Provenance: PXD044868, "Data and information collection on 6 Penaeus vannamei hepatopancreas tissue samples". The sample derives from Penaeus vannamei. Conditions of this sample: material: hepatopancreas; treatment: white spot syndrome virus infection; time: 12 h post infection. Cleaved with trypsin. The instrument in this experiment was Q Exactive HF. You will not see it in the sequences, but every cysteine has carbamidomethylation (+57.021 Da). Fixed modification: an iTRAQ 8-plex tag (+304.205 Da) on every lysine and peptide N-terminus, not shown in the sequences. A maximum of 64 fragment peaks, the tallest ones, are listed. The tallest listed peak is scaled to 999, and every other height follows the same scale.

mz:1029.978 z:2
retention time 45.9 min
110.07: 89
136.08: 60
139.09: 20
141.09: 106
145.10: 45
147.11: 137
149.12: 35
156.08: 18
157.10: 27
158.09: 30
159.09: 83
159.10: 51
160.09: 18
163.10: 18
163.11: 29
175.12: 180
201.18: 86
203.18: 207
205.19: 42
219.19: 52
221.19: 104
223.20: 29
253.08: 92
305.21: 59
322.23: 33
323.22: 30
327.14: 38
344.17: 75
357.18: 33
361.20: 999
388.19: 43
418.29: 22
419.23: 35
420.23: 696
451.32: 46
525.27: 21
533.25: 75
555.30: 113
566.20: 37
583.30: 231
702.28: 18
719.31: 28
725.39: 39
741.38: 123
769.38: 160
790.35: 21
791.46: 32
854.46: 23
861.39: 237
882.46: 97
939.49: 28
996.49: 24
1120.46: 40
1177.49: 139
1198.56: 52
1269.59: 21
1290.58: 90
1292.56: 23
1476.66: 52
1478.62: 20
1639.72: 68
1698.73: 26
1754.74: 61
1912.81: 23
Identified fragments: y1 175.12, y2 361.20, y4 533.25, y6 719.31, y7 790.35, y8 861.39, y11 1120.46, y12 1177.49, y13 1290.58, y14 1476.66, y15 1639.72, b1 420.23, b2 583.30, b3 769.38, b4 882.46, b5 939.49, b6 996.49, b8 1198.56, b9 1269.59, b14 1698.73, y1-NH3 158.09, y2-NH3 344.17, y6-NH3 702.28, a2 555.30, a3 741.38, imm. Y 136.08, imm. W 159.09
Ranked matches:
#1 DYWLGGSDAAGEGDWR (99%)
Bonds covered: 12 of 15 | Protein: C-type lectin domain-containing protein (C7M84_018752, A0A423SGI0) | Protein positions: 781-796 | Residues whose order the peaks leave open: S7-D8, G11-E12, G13-D14